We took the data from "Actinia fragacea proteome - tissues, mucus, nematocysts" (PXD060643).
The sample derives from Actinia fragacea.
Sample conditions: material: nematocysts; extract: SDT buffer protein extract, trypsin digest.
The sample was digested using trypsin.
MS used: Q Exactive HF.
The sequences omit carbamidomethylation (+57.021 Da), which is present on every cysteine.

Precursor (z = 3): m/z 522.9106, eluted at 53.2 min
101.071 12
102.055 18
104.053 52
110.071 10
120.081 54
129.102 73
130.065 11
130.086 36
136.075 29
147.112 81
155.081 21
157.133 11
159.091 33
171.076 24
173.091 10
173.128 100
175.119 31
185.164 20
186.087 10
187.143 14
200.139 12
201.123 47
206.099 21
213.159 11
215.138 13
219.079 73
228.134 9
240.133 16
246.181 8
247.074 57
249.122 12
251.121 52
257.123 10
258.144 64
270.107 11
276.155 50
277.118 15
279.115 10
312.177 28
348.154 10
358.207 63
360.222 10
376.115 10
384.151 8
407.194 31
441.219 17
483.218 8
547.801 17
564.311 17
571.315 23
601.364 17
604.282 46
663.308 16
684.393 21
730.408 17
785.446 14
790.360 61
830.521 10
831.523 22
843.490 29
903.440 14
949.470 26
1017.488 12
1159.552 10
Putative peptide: MFEAANIWYEHR
Confidence in the match: confident
Modified residues: none | Elemental formula: C72H99N19O19S | Precursor error: +0.9 ppm | Matched intensity: 29% | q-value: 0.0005 | Neutral mass: 1565.710 Da | Residues whose order the peaks leave open: M1-F2
Ion assignments:
101.071 12 unassigned
102.055 18 imm E
104.053 52 imm M
110.071 10 imm H
120.081 54 imm F
129.102 73 unassigned
130.065 11 unassigned
130.086 36 unassigned
136.075 29 imm Y
147.112 81 unassigned
155.081 21 unassigned
157.133 11 unassigned
159.091 33 imm W
171.076 24 unassigned
173.091 10 unassigned
173.128 100 unassigned
175.119 31 y1
185.164 20 unassigned
186.087 10 unassigned
187.143 14 unassigned
200.139 12 unassigned
201.123 47 unassigned
206.099 21 unassigned
213.159 11 unassigned
215.138 13 unassigned
219.079 73 unassigned
228.134 9 unassigned
240.133 16 unassigned
246.181 8 unassigned
247.074 57 unassigned
249.122 12 unassigned
251.121 52 a2
257.123 10 internal-AAN
258.144 64 unassigned
270.107 11 unassigned
276.155 50 unassigned
277.118 15 unassigned
279.115 10 b2
312.177 28 y2
348.154 10 internal-FEA
358.207 63 unassigned
360.222 10 unassigned
376.115 10 unassigned
384.151 8 unassigned
407.194 31 unassigned
441.219 17 y3
483.218 8 unassigned
547.801 17 unassigned
564.311 17 unassigned
571.315 23 unassigned
601.364 17 unassigned
604.282 46 y4
663.308 16 unassigned
684.393 21 unassigned
730.408 17 unassigned
785.446 14 unassigned
790.360 61 y5
830.521 10 unassigned
831.523 22 unassigned
843.490 29 unassigned
903.440 14 y6
949.470 26 unassigned
1017.488 12 y7
1159.552 10 y9
Likely also present: VKVEDLVTINVPGGK (3+), giving y1 147.112, y4 358.207, y6 571.315, b6 684.393, y8 785.446